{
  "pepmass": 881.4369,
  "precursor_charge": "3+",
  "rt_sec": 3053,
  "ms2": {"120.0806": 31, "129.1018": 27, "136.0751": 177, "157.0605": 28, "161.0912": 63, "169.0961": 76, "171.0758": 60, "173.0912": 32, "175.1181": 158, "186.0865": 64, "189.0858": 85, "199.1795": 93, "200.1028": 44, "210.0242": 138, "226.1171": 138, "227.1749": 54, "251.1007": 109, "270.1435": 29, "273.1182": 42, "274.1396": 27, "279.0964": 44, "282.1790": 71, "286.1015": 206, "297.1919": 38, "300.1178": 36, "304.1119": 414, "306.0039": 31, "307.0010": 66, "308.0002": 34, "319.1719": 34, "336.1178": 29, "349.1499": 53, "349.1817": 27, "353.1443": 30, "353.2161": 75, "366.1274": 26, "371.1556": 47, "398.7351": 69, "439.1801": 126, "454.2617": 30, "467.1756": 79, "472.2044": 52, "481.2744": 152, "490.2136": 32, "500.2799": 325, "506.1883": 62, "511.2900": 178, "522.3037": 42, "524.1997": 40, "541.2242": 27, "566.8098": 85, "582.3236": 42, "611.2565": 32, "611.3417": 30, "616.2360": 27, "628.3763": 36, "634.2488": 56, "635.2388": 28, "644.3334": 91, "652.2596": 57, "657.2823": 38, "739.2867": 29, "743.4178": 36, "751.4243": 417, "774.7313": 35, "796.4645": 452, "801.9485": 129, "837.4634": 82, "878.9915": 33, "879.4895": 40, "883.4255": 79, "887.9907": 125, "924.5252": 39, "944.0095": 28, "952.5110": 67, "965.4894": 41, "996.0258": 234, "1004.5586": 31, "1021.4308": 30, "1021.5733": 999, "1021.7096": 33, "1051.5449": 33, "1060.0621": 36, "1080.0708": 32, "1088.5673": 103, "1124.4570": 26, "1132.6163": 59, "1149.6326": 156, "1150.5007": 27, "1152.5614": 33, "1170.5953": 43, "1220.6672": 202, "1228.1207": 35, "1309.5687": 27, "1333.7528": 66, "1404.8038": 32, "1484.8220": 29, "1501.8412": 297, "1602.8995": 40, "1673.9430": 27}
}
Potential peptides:
#1 TSDYGQSETATPALAQPQPAKPVER	0.99
Modifications: none; Share of listed intensity explained: 82%; Bonds covered: 20 of 24; Neutral mass: 2641.289 Da
Fragment annotation: Y immonium at 136.0751, a2 at 161.0912, int(PA) at 169.0961, b2-H2O at 171.0758, int(TA) at 173.0912, y1 at 175.1181, int(GQ) at 186.0865, b2 at 189.0858, int(AQ) at 200.1028, int(QP) at 226.1171, int(DY-CO) at 251.1007, int(ATP) at 270.1435, int(GQS) at 273.1182, int(TAT) at 274.1396, int(DY) at 279.0964, int(PAL) at 282.1790, b3-H2O at 286.1015, int(PAK) at 297.1919, b3 at 304.1119, int(DYG) at 336.1178, int(YGQ) at 349.1499, int(PALA) at 353.2161, int(SDY) at 366.1274, y7^2+ at 398.7351, a4 at 439.1801, int(KPVE) at 454.2617, b4 at 467.1756, int(PALAQ) at 481.2744, y4 at 500.2799, b5-H2O at 506.1883, y9^2+ at 511.2900, int(PQPAK) at 522.3037, b5 at 524.1997, y10-NH3^2+ at 566.8098, y5-NH3 at 611.3417, y5 at 628.3763, b6-H2O at 634.2488, b6 at 652.2596, b7 at 739.2867, y14^2+ at 751.4243, y7 at 796.4645, y15^2+ at 801.9485, y16^2+ at 837.4634, y17-H2O^2+ at 878.9915, y17-H2O^2+ 13C at 879.4895, y17^2+ at 887.9907, y8 at 924.5252, y18^2+ at 952.5110, y19^2+ at 996.0258, y9-NH3 at 1004.5586, y9 at 1021.5733, y20-NH3^2+ at 1051.5449, y20^2+ at 1060.0621, y21^2+ at 1088.5673, y10-NH3 at 1132.6163, y10 at 1149.6326, y11 at 1220.6672, y12 at 1333.7528, y13 at 1404.8038, y14-NH3 at 1484.8220, y14 at 1501.8412, y15 at 1602.8995, y16 at 1673.9430

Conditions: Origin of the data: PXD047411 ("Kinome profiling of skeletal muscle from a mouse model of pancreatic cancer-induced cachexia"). Organism(s): Mus musculus. The study examines how pancreatic cancer-induced cachexia changes the active kinome of skeletal muscle. Mice received orthotopic pancreatic cancer cells or a sham surgery. Quadriceps muscle was collected when tumour-bearing mice showed cachexia and was profiled by kinase inhibitor bead enrichment and LC-MS/MS. The sample: strain: C57BL/6J; material: quadriceps muscle; extract: multiplexed kinase inhibitor bead enrichment. Proteins were proteolysed with trypsin. Instrument: Q Exactive HF; fragmentation: HCD.